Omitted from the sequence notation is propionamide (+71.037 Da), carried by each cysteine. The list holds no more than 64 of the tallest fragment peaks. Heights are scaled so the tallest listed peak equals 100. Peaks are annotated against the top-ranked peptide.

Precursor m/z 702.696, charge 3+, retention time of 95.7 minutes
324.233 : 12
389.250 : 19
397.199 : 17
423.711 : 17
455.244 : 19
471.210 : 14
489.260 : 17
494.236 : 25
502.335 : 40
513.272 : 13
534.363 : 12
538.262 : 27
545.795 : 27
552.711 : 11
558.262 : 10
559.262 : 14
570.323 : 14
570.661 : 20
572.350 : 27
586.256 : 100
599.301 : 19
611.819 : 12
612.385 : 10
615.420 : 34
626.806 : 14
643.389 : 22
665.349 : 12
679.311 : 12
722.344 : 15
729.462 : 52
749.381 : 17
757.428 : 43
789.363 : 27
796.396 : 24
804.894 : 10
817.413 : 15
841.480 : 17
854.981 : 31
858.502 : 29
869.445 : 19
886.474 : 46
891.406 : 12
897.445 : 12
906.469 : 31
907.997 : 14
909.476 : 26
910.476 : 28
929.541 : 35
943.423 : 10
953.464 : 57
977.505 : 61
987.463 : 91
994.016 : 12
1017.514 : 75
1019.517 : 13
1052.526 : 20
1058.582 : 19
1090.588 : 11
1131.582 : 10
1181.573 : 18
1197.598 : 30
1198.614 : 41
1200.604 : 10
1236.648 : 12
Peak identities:
* 586.256 = b5
* 987.463 = y9
* 1197.598 = y11
* 910.476 = b8 isotope
* 789.363 = y7
* 909.476 = b8
* 494.236 = y9(2+)
* 796.396 = b7
* 599.301 = y11(2+)
* 534.363 = int. PIPIL
* 558.262 = a5
Putative peptide: (fo)-MESPIPILPLPTPDAETEK
Confidence: 20%
Close rivals: MES(fo)PIPILPLPTPDAETEK [10%]; none of these [70%]
The doubt is over which residue is modified.

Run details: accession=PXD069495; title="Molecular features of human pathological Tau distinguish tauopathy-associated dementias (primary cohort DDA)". Species: Homo sapiens. Experimental condition: material: cerebral cortex; clinical group: chronic traumatic encephalopathy; extract: sarkosyl-insoluble fraction. For digestion, trypsin was used. For these measurements the instrument was timsTOF Pro.